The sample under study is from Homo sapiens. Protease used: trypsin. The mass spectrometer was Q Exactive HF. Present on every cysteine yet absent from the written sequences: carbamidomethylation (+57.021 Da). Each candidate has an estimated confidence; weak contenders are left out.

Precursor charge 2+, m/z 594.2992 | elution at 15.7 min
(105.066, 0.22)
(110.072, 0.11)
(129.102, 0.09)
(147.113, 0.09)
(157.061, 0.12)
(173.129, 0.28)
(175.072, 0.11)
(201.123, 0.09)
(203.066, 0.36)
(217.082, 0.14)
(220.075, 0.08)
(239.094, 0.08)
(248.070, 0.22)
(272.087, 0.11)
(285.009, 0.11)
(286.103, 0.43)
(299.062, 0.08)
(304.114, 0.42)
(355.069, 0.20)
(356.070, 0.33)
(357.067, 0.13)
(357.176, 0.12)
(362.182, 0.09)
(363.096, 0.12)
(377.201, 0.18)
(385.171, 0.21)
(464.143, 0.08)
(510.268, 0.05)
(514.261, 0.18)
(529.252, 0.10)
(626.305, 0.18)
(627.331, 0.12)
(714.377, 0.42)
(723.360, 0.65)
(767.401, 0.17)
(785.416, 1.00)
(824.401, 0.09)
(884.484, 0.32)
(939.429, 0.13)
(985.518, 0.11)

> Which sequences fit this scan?
1. SN(deam)TVASLHTEK, 95%

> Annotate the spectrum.
imm H 110.07, y1-H2O 129.10, y1 147.11, int. TV-CO 173.13, a2 175.07, int. TV 201.12, b2 203.07, int. N(deam)T 217.08, b3-H2O 286.10, b3 304.11, y3 377.20, b4-H2O 385.17, y4 514.26, y6 714.38, y7-H2O 767.40, y7 785.42, y8 884.48

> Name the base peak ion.
The peak at m/z 785.416 is assigned to y7, which represents the last 7 residues (ASLHTEK), charge 1+.